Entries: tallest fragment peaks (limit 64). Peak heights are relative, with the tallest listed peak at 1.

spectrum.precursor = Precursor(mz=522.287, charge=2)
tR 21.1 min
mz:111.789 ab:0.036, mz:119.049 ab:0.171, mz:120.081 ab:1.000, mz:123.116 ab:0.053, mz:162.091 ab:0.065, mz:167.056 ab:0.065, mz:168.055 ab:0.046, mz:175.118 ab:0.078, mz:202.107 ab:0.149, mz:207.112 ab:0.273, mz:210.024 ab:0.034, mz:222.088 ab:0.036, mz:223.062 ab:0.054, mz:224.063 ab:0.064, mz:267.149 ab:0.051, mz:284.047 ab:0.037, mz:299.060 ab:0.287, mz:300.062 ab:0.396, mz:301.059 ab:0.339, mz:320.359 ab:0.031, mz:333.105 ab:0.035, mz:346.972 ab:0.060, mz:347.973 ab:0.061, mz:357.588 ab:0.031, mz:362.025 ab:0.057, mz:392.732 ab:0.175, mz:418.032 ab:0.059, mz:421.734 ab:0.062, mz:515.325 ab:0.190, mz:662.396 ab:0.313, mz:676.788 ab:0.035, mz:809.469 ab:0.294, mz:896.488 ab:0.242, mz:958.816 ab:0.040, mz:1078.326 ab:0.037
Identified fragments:
- F immonium, 120.081
- y5, 662.396
- y6, 809.469
- a2, 207.112
- y7, 896.488
- y4, 515.325
- y1, 175.118
Call: FSFFNLIR (prob. 99%)
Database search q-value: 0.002; Source protein: Protein YIPF1 homolog (yipf1, Q54TS4); Location: 155-162; Species: Dictyostelium discoideum; Measured neutral mass: 1042.559 Da

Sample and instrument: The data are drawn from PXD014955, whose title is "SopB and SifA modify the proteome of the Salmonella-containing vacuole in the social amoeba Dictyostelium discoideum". Species listed for the study: Dictyostelium discoideum and Salmonella enterica subsp. enterica serovar Typhimurium str. 14028S. The sample: fraction: gel slice 1. The digest was prepared with trypsin. Instrument: Q Exactive; fragmentation: HCD.